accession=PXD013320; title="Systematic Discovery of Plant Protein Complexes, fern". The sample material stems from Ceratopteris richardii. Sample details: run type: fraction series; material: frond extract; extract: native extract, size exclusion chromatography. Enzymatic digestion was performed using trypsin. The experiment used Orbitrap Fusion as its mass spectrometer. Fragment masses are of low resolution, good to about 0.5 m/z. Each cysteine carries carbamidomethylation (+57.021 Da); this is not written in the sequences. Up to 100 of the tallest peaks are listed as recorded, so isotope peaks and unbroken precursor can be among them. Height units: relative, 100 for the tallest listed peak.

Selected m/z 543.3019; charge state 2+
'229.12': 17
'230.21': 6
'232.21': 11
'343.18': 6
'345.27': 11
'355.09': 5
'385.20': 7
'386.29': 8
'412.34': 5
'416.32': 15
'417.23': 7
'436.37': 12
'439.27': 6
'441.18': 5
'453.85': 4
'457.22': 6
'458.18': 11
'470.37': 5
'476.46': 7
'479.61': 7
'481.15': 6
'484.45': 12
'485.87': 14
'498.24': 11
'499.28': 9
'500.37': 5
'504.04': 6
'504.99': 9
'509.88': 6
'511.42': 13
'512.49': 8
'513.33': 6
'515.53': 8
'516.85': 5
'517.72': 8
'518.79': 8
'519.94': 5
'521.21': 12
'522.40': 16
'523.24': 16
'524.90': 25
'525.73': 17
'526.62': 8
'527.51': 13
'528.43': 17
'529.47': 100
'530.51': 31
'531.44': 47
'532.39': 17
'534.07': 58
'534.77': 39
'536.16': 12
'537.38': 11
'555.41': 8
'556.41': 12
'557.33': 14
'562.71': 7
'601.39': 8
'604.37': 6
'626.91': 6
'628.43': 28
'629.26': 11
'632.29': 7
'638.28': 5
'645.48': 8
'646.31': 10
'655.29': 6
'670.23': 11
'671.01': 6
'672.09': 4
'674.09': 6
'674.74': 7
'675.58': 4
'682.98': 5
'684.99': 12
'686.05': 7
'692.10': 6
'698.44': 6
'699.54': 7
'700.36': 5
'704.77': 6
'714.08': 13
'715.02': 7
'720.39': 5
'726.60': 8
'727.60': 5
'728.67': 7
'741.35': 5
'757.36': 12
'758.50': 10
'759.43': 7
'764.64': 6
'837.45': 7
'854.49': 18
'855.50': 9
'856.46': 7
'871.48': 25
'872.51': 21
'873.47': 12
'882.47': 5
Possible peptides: {"DVNEVLALGR": 0.99}
Modified residues: none
Elemental formula: C46H80N14O16
Calculated monoisotopic mass: 1084.5877 Da
From protein: 60S acidic ribosomal protein P2 (KP509_02G042100, A0A8T2V8S9)
Protein positions: 50-59
Species: Ceratopteris richardii
Neutral mass: 1084.589 Da
Annotated peaks:
232.21: y2
345.27: y3
416.32: y4
529.47: y5
628.43: y6
757.36: y7
871.48: y8
436.37: y8++
485.87: y9++
458.18: b4
557.33: b5
741.35: b7
854.49: b8
441.18: b4-NH3
837.45: b8-NH3
534.07: precursor-H2O++
530.51: y5 13C
629.26: y6 13C
855.50: b8 13C